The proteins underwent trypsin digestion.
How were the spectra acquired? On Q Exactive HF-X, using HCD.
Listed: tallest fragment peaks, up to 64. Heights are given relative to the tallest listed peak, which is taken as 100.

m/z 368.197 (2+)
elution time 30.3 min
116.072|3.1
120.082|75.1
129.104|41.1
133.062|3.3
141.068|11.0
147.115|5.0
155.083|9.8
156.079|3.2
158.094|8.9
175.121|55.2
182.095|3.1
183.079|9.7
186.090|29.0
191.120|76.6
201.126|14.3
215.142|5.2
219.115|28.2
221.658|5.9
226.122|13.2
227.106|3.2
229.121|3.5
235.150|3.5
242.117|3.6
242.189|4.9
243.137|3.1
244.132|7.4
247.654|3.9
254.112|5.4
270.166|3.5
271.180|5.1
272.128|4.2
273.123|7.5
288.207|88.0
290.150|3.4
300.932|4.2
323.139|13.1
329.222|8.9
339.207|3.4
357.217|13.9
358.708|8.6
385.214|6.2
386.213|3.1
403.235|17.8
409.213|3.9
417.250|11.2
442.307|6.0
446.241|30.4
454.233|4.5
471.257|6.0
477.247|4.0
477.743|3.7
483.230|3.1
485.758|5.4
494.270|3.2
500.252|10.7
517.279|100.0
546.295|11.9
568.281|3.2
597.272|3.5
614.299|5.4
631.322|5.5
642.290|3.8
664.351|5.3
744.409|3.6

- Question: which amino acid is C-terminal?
  It is arginine (R).

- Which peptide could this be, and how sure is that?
  AFAGVDR (confidence 99%)

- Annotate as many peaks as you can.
  120.082 [Imm-F]; 158.094 [y1-17]; 175.121 [y1]; 191.120 [a2]; 219.115 [b2]; 272.128 [int. GVD]; 273.123 [y2-17]; 446.241 [b5]; 500.252 [y5-17]; 517.279 [y5]; 664.351 [y6]
Probable second peptide in the scan: IKDINNDLR/3 at m/z 367.54, with 242.189 [b2]; 288.207 [y2]; 357.217 [b3]; 403.235 [y3]; 631.322 [y5]; 744.409 [y6]